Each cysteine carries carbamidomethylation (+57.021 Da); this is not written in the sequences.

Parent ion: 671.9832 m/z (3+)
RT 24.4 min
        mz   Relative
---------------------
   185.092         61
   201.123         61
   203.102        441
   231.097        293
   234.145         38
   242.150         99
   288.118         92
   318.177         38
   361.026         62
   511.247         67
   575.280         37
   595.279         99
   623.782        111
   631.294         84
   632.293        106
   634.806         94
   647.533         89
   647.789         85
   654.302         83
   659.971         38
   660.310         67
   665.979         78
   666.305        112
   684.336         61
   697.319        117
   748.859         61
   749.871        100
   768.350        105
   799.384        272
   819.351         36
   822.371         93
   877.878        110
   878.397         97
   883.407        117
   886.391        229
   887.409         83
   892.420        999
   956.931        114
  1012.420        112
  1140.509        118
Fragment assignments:
234.145 y2
511.247 y4
697.319 y6
768.350 y7
1012.420 y9
1140.509 y10
634.806 y11^2
684.336 y12^2
748.859 y13^2
799.384 y14^2
892.420 y16^2
595.279 y16^3
956.931 y17^2
231.097 b2
288.118 b3
623.782 b11^2
883.407 y16-18^2
203.102 a2
665.979 p-18^3
666.305 p-17^3
Call: TEGETEVKKDEAGENYSK
Posterior probability: 0.99
PTMs: none
Bond coverage: 13 of 17
Protein match: Spermatid perinuclear RNA-binding protein (STRBP, Q96SI9)
Protein's organism: Homo sapiens
Precursor neutral mass: 2012.928 Da
Order not shown by the fragments: D10-E11, G13-E14, N15-Y16, S17-K18

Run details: Sample species: Homo sapiens. A methods benchmark asking whether a fast online 2D SCX-RP UHPLC-MS/MS workflow can match or beat long-gradient 1D RP UHPLC-MS/MS for proteome coverage, given total analysis time and sample amount. A human cell lysate digest was analysed by 1D runs with gradients from 45 to 600 min in triplicate, and by 2D runs with short or long gradients over SCX salt-step fractions. Experimental condition: material: cell lysate tryptic digest; method: 1D RP UHPLC-MS/MS, 600 min gradient. Proteins were proteolysed with trypsin. Fragmentation was done with HCD.